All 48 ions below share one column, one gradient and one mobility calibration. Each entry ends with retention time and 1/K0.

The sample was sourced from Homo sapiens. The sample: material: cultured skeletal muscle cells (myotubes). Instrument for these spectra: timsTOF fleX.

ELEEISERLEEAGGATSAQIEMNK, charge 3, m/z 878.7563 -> 1/K0 1.017, RT 34.6 min
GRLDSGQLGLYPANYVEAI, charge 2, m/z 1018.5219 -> 1/K0 1.082, RT 45.4 min
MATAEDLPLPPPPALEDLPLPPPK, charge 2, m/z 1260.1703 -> 1/K0 1.189, RT 55.3 min
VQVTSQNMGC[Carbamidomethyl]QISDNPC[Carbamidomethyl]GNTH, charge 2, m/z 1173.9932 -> 1/K0 1.097, RT 19.8 min
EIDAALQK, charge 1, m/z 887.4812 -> 1/K0 1.234, RT 12.6 min
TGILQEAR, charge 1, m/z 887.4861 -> 1/K0 1.246, RT 13.6 min
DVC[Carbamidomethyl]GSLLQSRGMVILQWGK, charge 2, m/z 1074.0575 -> 1/K0 1.113, RT 50.3 min
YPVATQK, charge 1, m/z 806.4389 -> 1/K0 1.187, RT 8.1 min
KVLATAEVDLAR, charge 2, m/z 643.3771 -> 1/K0 0.910, RT 18.8 min
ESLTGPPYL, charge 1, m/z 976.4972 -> 1/K0 1.268, RT 34.8 min
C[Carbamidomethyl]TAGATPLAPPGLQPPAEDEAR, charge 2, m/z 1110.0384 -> 1/K0 1.087, RT 30.1 min
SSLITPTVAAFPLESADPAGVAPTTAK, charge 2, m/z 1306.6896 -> 1/K0 1.210, RT 47.8 min
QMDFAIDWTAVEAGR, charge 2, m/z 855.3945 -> 1/K0 0.982, RT 45.2 min
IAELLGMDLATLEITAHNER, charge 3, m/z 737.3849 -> 1/K0 0.893, RT 49.1 min
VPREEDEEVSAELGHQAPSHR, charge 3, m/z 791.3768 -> 1/K0 0.934, RT 13.3 min
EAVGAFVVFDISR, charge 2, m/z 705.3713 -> 1/K0 0.882, RT 46.1 min
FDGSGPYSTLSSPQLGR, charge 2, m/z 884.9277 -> 1/K0 0.987, RT 28.0 min
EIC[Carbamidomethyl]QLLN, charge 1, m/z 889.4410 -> 1/K0 1.250, RT 27.4 min
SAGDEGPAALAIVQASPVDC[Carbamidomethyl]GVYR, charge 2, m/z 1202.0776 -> 1/K0 1.150, RT 40.3 min
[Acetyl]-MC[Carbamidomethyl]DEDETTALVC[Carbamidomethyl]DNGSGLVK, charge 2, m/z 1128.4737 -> 1/K0 1.112, RT 37.8 min
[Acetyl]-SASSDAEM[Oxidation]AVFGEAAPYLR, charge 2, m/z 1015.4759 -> 1/K0 1.104, RT 52.3 min
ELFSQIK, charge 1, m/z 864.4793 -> 1/K0 1.238, RT 21.4 min
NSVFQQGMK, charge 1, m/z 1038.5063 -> 1/K0 1.269, RT 13.9 min
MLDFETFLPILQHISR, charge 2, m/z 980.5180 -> 1/K0 1.070, RT 58.6 min
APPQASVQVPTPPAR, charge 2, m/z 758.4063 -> 1/K0 0.934, RT 21.9 min
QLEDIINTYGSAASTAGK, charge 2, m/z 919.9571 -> 1/K0 1.025, RT 32.1 min
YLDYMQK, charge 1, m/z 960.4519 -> 1/K0 1.264, RT 16.7 min
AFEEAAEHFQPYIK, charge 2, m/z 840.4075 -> 1/K0 1.012, RT 27.6 min
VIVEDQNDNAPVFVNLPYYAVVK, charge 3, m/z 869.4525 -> 1/K0 0.901, RT 50.3 min
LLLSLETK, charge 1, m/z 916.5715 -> 1/K0 1.275, RT 28.7 min
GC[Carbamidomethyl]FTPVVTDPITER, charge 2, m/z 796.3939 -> 1/K0 0.946, RT 31.0 min
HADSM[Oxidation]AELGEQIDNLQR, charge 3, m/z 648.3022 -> 1/K0 0.878, RT 21.7 min
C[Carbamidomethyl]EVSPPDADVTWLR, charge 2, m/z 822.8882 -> 1/K0 0.961, RT 33.4 min
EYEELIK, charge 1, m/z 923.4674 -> 1/K0 1.271, RT 18.2 min
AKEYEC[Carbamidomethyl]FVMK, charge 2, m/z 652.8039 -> 1/K0 0.864, RT 16.9 min
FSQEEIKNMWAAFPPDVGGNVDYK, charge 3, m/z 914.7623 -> 1/K0 0.903, RT 44.8 min
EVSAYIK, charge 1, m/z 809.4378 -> 1/K0 1.198, RT 13.0 min
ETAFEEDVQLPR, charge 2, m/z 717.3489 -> 1/K0 0.899, RT 28.9 min
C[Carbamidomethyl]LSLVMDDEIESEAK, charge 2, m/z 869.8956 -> 1/K0 0.993, RT 33.1 min
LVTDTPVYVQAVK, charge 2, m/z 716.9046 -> 1/K0 0.928, RT 27.0 min
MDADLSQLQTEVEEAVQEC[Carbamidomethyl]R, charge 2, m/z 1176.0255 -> 1/K0 1.154, RT 50.3 min
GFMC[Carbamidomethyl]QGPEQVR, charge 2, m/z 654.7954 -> 1/K0 0.854, RT 17.6 min
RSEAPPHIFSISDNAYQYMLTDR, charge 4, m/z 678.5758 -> 1/K0 0.875, RT 36.8 min
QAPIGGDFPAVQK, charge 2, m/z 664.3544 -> 1/K0 0.880, RT 24.0 min
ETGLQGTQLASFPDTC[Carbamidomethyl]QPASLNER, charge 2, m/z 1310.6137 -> 1/K0 1.193, RT 33.4 min
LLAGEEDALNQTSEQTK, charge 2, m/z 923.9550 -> 1/K0 1.006, RT 21.0 min
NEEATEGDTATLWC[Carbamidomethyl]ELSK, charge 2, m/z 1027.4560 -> 1/K0 1.037, RT 35.8 min
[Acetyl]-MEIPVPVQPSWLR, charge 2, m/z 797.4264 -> 1/K0 0.929, RT 58.4 min